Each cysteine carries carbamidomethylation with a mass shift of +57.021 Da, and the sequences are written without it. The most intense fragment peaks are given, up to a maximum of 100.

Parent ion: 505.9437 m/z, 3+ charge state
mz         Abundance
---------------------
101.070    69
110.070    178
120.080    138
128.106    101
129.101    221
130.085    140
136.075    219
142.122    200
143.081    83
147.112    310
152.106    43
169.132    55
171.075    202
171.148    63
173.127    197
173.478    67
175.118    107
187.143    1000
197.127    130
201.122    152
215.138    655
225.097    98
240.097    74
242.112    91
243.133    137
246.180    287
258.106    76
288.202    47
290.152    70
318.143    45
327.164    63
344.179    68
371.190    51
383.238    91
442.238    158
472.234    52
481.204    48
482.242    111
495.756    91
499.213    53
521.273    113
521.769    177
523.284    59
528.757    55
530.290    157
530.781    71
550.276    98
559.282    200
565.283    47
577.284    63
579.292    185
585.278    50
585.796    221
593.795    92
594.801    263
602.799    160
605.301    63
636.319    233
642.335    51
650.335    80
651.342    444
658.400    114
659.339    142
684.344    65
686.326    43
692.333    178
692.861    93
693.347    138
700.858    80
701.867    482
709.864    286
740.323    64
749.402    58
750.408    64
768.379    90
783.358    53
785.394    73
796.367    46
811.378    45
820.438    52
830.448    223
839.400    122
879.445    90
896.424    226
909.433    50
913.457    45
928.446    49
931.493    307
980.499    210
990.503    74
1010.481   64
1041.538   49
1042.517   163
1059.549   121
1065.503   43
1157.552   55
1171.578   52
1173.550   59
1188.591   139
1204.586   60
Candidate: ITLEQTGDKFHVK (very strong)
PTMs: none; Molecular formula: C68H110N18O21; Calculated mass: 1514.8093 Da; Precursor error: -0.0 ppm; Bonds covered: 10 of 12; Precursor neutral mass: 1514.809 Da; Order not shown by the fragments: G7-D8, K9-F10
Fragment matches:
ion	m/z
y1	147.112
y2	246.180
y3	383.238
y5	658.400
y7	830.448
y8	931.493
y9	1059.549
y10	1188.591
y10^2+	594.801
y11^2+	651.342
y12^2+	701.867
b2	215.138
y1-18	129.101
y1-17	130.085
y9-18	1041.538
y9-17	1042.517
y9-18^2+	521.273
y9-17^2+	521.769
y10-17	1171.578
y10-18^2+	585.796
y11-18^2+	642.335
y12-18^2+	692.861
y12-17^2+	693.347
b2-18	197.127
a2	187.143
int(EQ-18)	240.097
int(LE)	243.133
int(EQ)	258.106
int(TLE)	344.179
int(LEQ)	371.190
int(TLEQ)	472.234
imm. Q	101.070
imm. H	110.070
imm. F	120.080
Probable co-eluting peptide: VTLSHTENINYVK/3 at m/z 506.60, with b2 201.122, y4 523.284, y6 750.408, b7 768.379, y8 980.499, y10 1204.586

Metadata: Sample origin: Labeo rohita. SDS lysis, FASP trypsin digestion, C18 tip cleanup; 1 ug peptides on Easy-nLC 1200 with Orbitrap Fusion, 120 min gradient, DDA, label-free quantification. Sample conditions: material: intestine tissue; treatment: vehicle (PBS injection); time: 48 hours post infection. Protease used: trypsin. The instrument in this experiment was Orbitrap Fusion; ions were fragmented by HCD.